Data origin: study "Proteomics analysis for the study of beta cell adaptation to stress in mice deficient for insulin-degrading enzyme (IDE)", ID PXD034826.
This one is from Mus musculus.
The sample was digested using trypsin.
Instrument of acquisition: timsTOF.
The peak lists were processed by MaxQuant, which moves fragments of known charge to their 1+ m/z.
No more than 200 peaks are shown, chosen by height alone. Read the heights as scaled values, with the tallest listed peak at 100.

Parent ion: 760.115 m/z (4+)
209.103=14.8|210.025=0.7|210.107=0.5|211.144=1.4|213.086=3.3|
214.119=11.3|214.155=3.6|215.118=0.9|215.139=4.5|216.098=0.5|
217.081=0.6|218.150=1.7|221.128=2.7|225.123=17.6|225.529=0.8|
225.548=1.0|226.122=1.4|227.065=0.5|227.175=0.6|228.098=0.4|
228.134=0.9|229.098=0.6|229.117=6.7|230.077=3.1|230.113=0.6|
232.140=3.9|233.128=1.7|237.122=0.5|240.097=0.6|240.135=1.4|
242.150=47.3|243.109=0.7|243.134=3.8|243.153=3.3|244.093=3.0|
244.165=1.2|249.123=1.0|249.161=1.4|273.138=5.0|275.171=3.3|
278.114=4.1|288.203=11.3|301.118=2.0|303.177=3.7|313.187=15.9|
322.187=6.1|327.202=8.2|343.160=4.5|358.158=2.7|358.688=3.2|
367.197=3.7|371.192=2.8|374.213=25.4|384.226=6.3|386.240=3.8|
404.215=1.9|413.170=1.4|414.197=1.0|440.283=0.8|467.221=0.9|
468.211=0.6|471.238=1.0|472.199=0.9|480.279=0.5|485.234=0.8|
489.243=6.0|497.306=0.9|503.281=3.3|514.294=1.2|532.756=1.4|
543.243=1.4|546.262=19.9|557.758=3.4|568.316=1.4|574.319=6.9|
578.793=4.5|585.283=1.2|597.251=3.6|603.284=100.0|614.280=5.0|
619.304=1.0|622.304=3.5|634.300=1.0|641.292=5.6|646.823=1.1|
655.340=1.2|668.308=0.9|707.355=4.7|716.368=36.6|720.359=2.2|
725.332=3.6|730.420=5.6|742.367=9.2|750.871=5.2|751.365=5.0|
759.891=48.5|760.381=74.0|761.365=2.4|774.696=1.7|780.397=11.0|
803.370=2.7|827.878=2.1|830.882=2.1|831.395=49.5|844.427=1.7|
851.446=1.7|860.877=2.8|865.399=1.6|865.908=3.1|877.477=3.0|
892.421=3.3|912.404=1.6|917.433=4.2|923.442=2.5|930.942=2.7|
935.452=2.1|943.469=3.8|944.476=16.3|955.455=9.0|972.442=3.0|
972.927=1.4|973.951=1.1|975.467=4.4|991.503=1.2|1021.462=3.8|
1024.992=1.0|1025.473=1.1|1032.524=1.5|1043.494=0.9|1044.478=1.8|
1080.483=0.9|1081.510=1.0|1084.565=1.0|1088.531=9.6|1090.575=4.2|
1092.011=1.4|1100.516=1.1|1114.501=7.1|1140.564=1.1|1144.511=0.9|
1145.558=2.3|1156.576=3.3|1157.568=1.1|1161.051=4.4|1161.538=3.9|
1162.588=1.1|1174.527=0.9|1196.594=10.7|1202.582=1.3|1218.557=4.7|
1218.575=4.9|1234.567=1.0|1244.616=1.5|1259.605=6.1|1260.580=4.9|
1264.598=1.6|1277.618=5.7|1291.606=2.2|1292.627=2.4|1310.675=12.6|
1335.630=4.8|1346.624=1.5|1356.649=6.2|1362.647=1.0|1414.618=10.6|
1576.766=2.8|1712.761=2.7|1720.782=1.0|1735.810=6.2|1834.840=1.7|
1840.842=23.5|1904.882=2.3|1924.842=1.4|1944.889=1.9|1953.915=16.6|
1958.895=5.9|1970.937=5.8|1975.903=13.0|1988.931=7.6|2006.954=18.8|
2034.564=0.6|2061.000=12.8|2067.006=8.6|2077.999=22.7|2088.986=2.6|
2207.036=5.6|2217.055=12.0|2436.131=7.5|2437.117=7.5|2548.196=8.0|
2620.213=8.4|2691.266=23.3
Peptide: LQAALDNEAGGRPAM(+57.02)EPGNGSLDLGGDAAGR
How sure: tentative
Lower-ranked matches: LQAALDNEAGGRPAME(+57.02)PGNGSLDLGGDAAGR - speculative
The fragments leave the site open.
Observed mass: 3036.431 Da
Peak identities for the first candidate: 214.16 (a(2)), 215.12 (y(2)-NH3), 216.10 (internal NE-CO), 225.12 (b(2)-NH3), 228.13 (internal LGG), 229.12 (internal LD), 230.08 (internal DN), 232.14 (y(2)), 242.15 (b(2)), 243.15 (b(2) isotope), 244.09 (internal NE), 301.12 (internal GGDA), 303.18 (y(3)), 313.19 (b(3)), 343.16 (internal LDN), 358.69 (y(8)++), 367.20 (b(4)-NH3), 371.19 (internal AALD), 374.21 (y(4)), 384.23 (b(4)), 414.20 (internal ALDN), 471.24 (y(5)-H2O), 472.20 (internal LDNE), 480.28 (b(5)-NH3), 489.24 (y(5)), 497.31 (b(5)), 546.26 (y(6)), 585.28 (y(7)-H2O), 603.28 (y(7)), 716.37 (y(8)), 831.40 (y(9)), 912.40 (y(19)-H2O++), 944.48 (y(10)), 975.47 (b(19)++), 1088.53 (y(12)), 1092.01 (y(23)++), 1161.54 (b(23)++), 1196.59 (b(12)), 1202.58 (y(13)), 1259.61 (y(14)), 1356.65 (y(15)), 1988.93 (b(20)-H2O), 2006.95 (b(20)), 2207.04 (b(22))